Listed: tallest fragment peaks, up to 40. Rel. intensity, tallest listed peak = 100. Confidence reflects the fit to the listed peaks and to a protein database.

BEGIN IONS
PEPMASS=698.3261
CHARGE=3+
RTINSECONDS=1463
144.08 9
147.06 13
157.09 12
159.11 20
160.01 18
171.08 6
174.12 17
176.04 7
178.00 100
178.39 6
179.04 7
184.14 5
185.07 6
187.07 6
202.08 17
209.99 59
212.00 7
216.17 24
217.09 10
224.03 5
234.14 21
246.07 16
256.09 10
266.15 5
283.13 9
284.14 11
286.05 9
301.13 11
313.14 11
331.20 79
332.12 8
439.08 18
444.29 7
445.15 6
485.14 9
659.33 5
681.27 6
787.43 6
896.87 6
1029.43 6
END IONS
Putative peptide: NSVSSEETDDNKQNTLPSK
How sure: very strong, 99%
Not ruled out: -
Chemical formula: C83H137N25O38 | Calculated monoisotopic mass: 2091.9556 Da | Residues the ladder does not order: N1-S2, S4-D10, N11-K12, N14-T15
Fragment ions:
  147.06 y1
  174.12 a2
  184.14 b2-H2O
  185.07 b2-NH3
  202.08 b2
  216.17 y2-H2O
  234.14 y2
  283.13 b3-H2O
  284.14 b3-NH3
  301.13 b3
  313.14 y3-H2O
  331.20 y3
  444.29 y4
  659.33 y6
  787.43 y7
  896.87 y16++
  1029.43 y9

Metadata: The protease used was trypsin. Which fragmentation method? HCD. Fragment m/z values are accurate only to about 0.5.